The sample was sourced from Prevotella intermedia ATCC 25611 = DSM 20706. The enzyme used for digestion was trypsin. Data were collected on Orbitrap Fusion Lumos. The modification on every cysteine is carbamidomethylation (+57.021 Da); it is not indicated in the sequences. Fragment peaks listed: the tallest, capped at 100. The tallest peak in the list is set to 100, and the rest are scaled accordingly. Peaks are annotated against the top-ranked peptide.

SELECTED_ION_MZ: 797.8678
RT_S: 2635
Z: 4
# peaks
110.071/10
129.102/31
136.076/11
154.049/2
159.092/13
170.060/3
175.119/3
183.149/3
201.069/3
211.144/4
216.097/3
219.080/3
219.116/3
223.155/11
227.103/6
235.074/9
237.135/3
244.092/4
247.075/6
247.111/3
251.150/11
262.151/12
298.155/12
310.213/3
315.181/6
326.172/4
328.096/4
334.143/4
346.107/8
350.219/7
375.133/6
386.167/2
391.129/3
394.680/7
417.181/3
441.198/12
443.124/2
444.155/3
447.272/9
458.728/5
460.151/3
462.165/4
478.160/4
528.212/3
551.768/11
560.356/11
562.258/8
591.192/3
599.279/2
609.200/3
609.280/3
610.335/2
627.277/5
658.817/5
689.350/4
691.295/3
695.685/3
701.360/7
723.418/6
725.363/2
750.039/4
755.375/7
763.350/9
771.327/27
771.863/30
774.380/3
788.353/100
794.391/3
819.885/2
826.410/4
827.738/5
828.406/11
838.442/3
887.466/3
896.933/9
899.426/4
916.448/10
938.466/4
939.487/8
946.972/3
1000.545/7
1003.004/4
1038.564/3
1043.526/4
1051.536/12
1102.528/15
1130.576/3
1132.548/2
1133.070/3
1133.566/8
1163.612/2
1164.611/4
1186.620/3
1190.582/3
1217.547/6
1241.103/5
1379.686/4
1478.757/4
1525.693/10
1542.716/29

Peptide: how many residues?
It has 27 residues.

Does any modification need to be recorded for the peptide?
Modified: yes (oxidation on M5).

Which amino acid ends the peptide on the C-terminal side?
Arginine [R].

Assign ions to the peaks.
- y1 +R, 175.12
- y2 +S, 262.15
- y5 +NGE, 562.26
- y6 +E, 691.30
- y7 +P, 788.35
- y7 2+, 394.68
- y8 +K, 916.45
- y8 2+, 458.73
- y9 +W, 1102.53
- y9 2+, 551.77
- y10 +D, 1217.55
- y10 2+, 609.28
- y11 2+ +V, 658.82
- y13 +PE, 1542.72
- y13 2+, 771.86
- y14 2+ +I, 828.41
- y15 2+ +H, 896.93
- y17 2+ +LV, 1003.00
- y18 2+ +P, 1051.54
- y18 3+, 701.36
- y19 2+ +Y, 1133.07
- y20 2+ +D, 1190.58
- y21 2+ +T, 1241.10
- y21 3+, 827.74
- b2 +MD, 247.08
- b3 +Q, 375.13
- b4 +S, 462.17
- b5 +M(+15.99), 609.20
- y4-NH3 2+, 216.10
- y7-NH3, 771.33
- y7-NH3 2+, 386.17
- y8-NH3, 899.43
- y13-NH3, 1525.69
- y13-NH3 2+, 763.35
- y14-NH3 2+, 819.89
- b4-H2O, 444.16
- b5-H2O, 591.19
- a2, 219.08
- int PL-CO, 183.15
- int PL, 211.14
- int M(+15.99)V-CO, 219.12
- int HI-CO, 223.16
- int PE, 227.10
- int SM(+15.99), 235.07
- int VH, 237.14
- int DQ, 244.09
- int M(+15.99)V, 247.11
- int HI, 251.15
- int PLV, 310.21
- int WK, 315.18
- int PEV, 326.17
- int SM(+15.99)V, 334.14
- int LVH, 350.22
- int PEVD, 441.20
- int PLVH, 447.27
- int DQSM(+15.99), 478.16
- int PLVHI, 560.36
- int PEVDW, 627.28
- int PEVDWK, 755.38
- imm. H, 110.07
- imm. Y, 136.08
- imm. W, 159.09
- y19 2+ isotope, 1133.57

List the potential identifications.
MDQSM(+15.99)VTDYPLVHIPEVDWKPENGESR - 0.90